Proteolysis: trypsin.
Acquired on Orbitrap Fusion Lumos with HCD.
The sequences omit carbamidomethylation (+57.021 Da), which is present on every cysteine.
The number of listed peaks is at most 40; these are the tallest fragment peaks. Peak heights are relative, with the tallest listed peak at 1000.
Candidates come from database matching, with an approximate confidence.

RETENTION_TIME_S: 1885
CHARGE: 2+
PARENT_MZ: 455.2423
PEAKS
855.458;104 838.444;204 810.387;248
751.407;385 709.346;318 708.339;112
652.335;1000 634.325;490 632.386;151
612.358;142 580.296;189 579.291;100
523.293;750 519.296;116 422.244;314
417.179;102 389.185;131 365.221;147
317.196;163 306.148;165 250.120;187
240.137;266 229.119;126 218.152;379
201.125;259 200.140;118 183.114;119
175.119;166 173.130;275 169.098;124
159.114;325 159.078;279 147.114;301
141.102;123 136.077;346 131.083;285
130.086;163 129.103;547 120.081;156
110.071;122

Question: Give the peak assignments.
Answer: {"y1": 147.114, "y2": 218.152, "y3": 365.221, "y4": 422.244, "y5": 523.293, "y6": 652.335, "y7": 751.407, "y8": 838.444, "b2": 159.078, "y1-H2O": 129.103, "y1-NH3": 130.086, "y2-H2O": 200.140, "y2-NH3": 201.125, "y6-H2O": 634.325, "b3-H2O": 240.137, "a2": 131.083, "int. VE": 229.119, "int. TGF": 306.148, "F immonium": 120.081}

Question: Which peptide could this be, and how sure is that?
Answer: ASVETGFAK
Match probability: 99%

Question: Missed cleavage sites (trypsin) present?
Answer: None.

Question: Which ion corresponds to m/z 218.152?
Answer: At m/z 218.152: y2, corresponding to the last 2 residues (AK), charge 1+.

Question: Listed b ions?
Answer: b2.